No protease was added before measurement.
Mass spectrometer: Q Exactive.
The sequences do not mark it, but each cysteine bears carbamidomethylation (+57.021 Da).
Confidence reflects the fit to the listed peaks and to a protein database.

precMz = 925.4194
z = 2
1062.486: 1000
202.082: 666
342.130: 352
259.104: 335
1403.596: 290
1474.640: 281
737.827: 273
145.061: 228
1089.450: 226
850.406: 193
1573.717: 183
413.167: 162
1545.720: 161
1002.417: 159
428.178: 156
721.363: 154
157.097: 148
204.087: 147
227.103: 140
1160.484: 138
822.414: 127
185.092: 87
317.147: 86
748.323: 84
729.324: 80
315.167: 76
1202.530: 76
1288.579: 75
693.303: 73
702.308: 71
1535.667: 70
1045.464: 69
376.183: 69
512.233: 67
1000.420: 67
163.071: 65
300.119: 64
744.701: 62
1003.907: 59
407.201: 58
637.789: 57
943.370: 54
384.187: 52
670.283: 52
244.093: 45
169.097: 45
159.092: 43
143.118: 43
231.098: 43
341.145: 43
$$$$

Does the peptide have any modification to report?
No modifications to list.

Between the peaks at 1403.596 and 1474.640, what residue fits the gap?
A difference of 71.044 is observed; it matches alanine (A), residue mass 71.037.

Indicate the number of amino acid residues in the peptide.
Residues: 18.

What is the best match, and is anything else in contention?
* SNLSYREPDPEDAVGGSG, 90%

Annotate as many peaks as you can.
163.071: y2 | 376.183: y5 | 1000.420: y11 | 1535.667: y15 | 202.082: b2 | 315.167: b3 | 721.363: b6 | 850.406: b7 | 1062.486: b9 | 1288.579: b11 | 1403.596: b12 | 702.308: b12^2+ | 1474.640: b13 | 737.827: b13^2+ | 1573.717: b14 | 145.061: y2-H2O | 259.104: y4-H2O | 384.187: b4-H2O | 1045.464: b9-NH3 | 693.303: b12-H2O^2+ | 822.414: a7 | 1545.720: a14 | 157.097: int. VG | 227.103: int. EP | 342.130: int. EPD | 407.201: int. SYR | 413.167: int. PEDA | 512.233: int. PEDAV

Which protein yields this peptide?
Lymphocyte-specific protein 1 (Lsp1, P19973, Mus musculus), residues 136 to 153.

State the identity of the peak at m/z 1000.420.
It is y11 at m/z 1000.420: the last 11 residues (PDPEDAVGGSG), charge 1+.

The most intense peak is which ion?
You are looking at b9 at m/z 1062.486, which corresponds to the first 9 residues (SNLSYREPD), charge 1+.